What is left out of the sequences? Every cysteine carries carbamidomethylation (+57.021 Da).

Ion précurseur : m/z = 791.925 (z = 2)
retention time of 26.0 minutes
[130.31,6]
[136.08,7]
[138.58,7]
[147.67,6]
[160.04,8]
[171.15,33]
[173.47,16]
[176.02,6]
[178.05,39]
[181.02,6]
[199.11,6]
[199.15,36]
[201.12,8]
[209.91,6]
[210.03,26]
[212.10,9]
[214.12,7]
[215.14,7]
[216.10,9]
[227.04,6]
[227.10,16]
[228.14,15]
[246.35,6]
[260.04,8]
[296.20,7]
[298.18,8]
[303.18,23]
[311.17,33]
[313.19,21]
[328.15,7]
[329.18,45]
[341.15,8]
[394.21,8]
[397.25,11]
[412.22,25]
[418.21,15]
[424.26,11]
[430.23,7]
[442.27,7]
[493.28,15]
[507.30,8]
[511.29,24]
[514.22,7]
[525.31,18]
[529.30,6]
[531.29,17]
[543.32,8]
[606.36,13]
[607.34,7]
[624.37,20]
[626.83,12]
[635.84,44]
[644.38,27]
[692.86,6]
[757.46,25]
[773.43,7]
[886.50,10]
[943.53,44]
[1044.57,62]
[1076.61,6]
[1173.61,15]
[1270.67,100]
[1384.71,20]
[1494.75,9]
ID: VVNPETGEILLDAGR [firm]
Modified residues: none | Chemical formula: C68H115N19O24 | Theoretical neutral mass: 1581.8362 Da | Bonds covered: 11 of 14 | Protein match: DNA-directed RNA polymerase subunit beta (rpoB, Q1Q128) | Species: Kuenenia stuttgartiensis | Observed mass: 1581.835 Da | Residues whose order the peaks leave open: A13-R15
Peak labels:
| m/z | ion |
|---|---|
| 171.15 | a_2 |
| 199.11 | PE-CO internal |
| 199.15 | b_2 |
| 212.10 | NP internal |
| 214.12 | VN internal |
| 227.10 | PE internal |
| 303.18 | y_3 |
| 311.17 | VNP internal |
| 313.19 | b_3 |
| 328.15 | PET internal |
| 341.15 | NPE internal |
| 418.21 | y_4 |
| 514.22 | PETGE internal |
| 531.29 | y_5 |
| 626.83 | y_12-H2O++ |
| 635.84 | y_12++ |
| 644.38 | y_6 |
| 692.86 | y_13++ |
| 757.46 | y_7 |
| 886.50 | y_8 |
| 943.53 | y_9 |
| 1044.57 | y_10 |
| 1173.61 | y_11 |
| 1270.67 | y_12 |
| 1384.71 | y_13 |

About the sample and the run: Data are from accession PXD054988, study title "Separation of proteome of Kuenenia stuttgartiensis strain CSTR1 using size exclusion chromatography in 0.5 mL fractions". Source organism: Candidatus Kuenenia stuttgartensis. Digested with trypsin. Note that the data were acquired on Orbitrap Fusion with HCD fragmentation.